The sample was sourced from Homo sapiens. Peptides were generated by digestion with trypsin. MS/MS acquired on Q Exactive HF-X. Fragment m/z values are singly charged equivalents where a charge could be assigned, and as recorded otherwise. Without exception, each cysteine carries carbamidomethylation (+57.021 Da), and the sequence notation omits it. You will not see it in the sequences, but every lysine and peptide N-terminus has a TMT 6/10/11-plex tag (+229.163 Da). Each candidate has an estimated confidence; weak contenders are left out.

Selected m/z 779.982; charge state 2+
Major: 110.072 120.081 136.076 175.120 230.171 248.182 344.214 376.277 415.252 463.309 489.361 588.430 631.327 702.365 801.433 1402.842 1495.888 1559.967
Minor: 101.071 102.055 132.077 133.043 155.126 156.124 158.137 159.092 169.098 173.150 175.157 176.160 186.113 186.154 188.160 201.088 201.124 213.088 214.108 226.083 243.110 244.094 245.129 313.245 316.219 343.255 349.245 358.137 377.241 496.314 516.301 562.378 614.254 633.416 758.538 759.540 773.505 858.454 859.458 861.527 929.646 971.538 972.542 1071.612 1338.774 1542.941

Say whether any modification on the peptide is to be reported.
No, none.

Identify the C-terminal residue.
Lysine [K].

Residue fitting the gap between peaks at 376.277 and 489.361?
Measured gap 113.084 versus residue mass 113.084: a match to leucine or isoleucine (L/I).

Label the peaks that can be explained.
tag ion 230.171
a1 316.219
b1 344.214
y1 376.277
b2 415.252
y2 489.361
b3 516.301
y3 588.430
b4 631.327
b5 702.365
y5 758.538
b6 801.433
b7 858.454
b8 971.538

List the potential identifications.
#1 NATDAVGIVLK (prob. 0.99)

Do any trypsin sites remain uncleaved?
No site was missed.

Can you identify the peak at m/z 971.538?
m/z 971.538: b8, the first 8 residues (NATDAVGI), charge 1+.

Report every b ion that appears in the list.
b1, b2, b3, b4, b5, b6, b7 and b8.